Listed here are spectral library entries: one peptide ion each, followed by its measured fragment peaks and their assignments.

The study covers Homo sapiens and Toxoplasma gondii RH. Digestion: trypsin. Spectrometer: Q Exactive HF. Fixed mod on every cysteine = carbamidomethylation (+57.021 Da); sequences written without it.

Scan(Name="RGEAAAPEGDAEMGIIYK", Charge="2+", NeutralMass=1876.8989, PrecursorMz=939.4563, data=[(129.103,2,"y1-H2O+"),(136.076,1,"immonium Y"),(147.113,2,"y1+"),(175.120,2),(243.099,1),(292.167,1,"y2-H2O+"),(310.177,8,"y2+"),(314.136,4),(399.152,1,"PEGD internal"),(423.261,6,"y3+"),(443.180,3),(477.721,1,"b10++"),(485.245,2,"b5+"),(489.252,2),(500.198,5),(502.231,2),(513.237,4,"b11++"),(528.291,2,"a6+"),(556.284,17,"b6+"),(577.756,7,"b12++"),(643.272,4,"b13++"),(646.806,3),(671.788,9,"b14++"),(678.307,3),(724.410,3,"y6+"),(757.682,3),(760.394,3),(777.388,3),(782.374,9,"b8+"),(787.297,3),(822.389,9),(839.422,3),(845.749,5),(855.465,17),(857.429,7),(879.428,4),(881.937,9),(895.469,4),(921.439,18),(930.444,14,"precursor-H2O++"),(954.429,43,"b10+"),(977.486,20),(998.443,4),(1025.466,16,"b11+"),(1038.489,6),(1126.506,7),(1154.512,61,"b12+"),(1231.627,7),(1276.640,100),(1285.559,11,"b13+"),(1342.569,95,"b14+"),(1427.662,55,"a15+"),(1455.656,72,"b15+"),(1540.740,39,"a16+"),(1568.732,34,"b16+")])
Estimated confidence: 0.99

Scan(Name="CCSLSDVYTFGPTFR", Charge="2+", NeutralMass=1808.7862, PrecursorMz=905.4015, data=[(175.120,2,"y1+"),(178.065,3),(230.060,1),(299.080,1),(317.092,4),(321.070,6,"b2+"),(390.091,6,"b3-H2O+"),(408.101,8,"b3+"),(475.179,1),(484.241,1),(503.219,9),(520.290,4,"y4+"),(535.275,2,"y9-H2O++"),(560.286,5,"y5-NH3+"),(577.310,13,"y5+"),(638.293,1),(648.356,2),(658.321,1),(689.333,1),(707.351,3,"y6-NH3+"),(724.380,13,"y6+"),(740.357,1),(756.406,2),(764.381,1),(773.371,1),(775.289,2),(781.392,2),(787.369,3),(791.372,1),(795.428,3),(808.399,5,"y7-NH3+"),(815.389,3),(825.426,26,"y7+"),(844.414,2),(882.444,2),(945.469,3),(970.472,6,"y8-H2O+"),(988.491,60,"y8+"),(998.481,3),(1004.511,6),(1027.483,3),(1070.557,3),(1078.606,3),(1087.559,46,"y9+"),(1127.554,4),(1150.572,3),(1186.520,3),(1202.590,44,"y10+"),(1245.597,3),(1271.598,4,"y11-H2O+"),(1289.621,100,"y11+"),(1315.678,5),(1402.711,38,"y12+"),(1489.731,63,"y13+")])
Estimated confidence: 0.99